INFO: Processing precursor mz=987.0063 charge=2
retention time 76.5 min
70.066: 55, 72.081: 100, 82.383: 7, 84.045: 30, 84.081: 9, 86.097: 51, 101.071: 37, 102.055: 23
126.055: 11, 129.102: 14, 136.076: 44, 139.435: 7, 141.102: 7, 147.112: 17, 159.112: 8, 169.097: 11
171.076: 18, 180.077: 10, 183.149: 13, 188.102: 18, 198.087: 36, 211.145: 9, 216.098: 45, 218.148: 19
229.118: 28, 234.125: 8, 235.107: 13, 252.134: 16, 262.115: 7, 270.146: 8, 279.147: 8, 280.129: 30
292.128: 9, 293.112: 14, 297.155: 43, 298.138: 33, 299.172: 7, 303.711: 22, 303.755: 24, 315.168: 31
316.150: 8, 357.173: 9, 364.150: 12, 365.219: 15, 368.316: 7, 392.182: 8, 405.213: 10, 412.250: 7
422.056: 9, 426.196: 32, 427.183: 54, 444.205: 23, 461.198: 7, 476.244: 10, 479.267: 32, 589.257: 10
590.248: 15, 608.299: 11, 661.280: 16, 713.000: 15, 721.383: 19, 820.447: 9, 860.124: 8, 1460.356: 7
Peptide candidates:
1) QSVEYAYLQAVLENFAK [99%]
Modifications: none; Monoisotopic mass: 1971.9942 Da; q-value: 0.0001; Stretches of unproven order: Q1-S2, Y5-A10
Ions assigned:
70.066: 55 = ?, 72.081: 100 = immonium V, 82.383: 7 = ?, 84.045: 30 = immonium E-H2O, 84.081: 9 = immonium K-NH3, 86.097: 51 = immonium L/I, 101.071: 37 = a1, 102.055: 23 = immonium E
126.055: 11 = ?, 129.102: 14 = y1-H2O, 136.076: 44 = immonium Y, 139.435: 7 = ?, 141.102: 7 = ?, 147.112: 17 = y1, 159.112: 8 = ?, 169.097: 11 = ?
171.076: 18 = ?, 180.077: 10 = ?, 183.149: 13 = ?, 188.102: 18 = a2, 198.087: 36 = b2-H2O, 211.145: 9 = ?, 216.098: 45 = b2, 218.148: 19 = y2
229.118: 28 = int. VE, 234.125: 8 = ?, 235.107: 13 = int. YA, 252.134: 16 = ?, 262.115: 7 = int. NF, 270.146: 8 = ?, 279.147: 8 = ?, 280.129: 30 = ?
292.128: 9 = ?, 293.112: 14 = int. EY, 297.155: 43 = b3-H2O, 298.138: 33 = b3-NH3, 299.172: 7 = int. QAV, 303.711: 22 = ?, 303.755: 24 = ?, 315.168: 31 = b3
316.150: 8 = int. SVE, 357.173: 9 = int. LEN, 364.150: 12 = int. EYA, 365.219: 15 = y3, 368.316: 7 = ?, 392.182: 8 = int. VEY, 405.213: 10 = int. YLQ, 412.250: 7 = int. LQAV
422.056: 9 = ?, 426.196: 32 = b4-H2O, 427.183: 54 = b4-NH3, 444.205: 23 = b4, 461.198: 7 = ?, 476.244: 10 = int. AYLQ, 479.267: 32 = y4, 589.257: 10 = b5-H2O
590.248: 15 = b5-NH3, 608.299: 11 = y5, 661.280: 16 = b6-NH3, 713.000: 15 = ?, 721.383: 19 = y6, 820.447: 9 = y7, 860.124: 8 = ?, 1460.356: 7 = ?

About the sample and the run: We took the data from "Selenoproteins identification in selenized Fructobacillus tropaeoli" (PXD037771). The origin of the sample is Fructobacillus tropaeoli. Experimental condition: strain: CRL 2034; material: cell-free extract; medium: MRSf; time: 24 h growth; extract: size-exclusion chromatography selenium peak fraction, trypsin digest. Proteolysis was carried out with trypsin. Instrument: Q Exactive HF; fragmentation: HCD.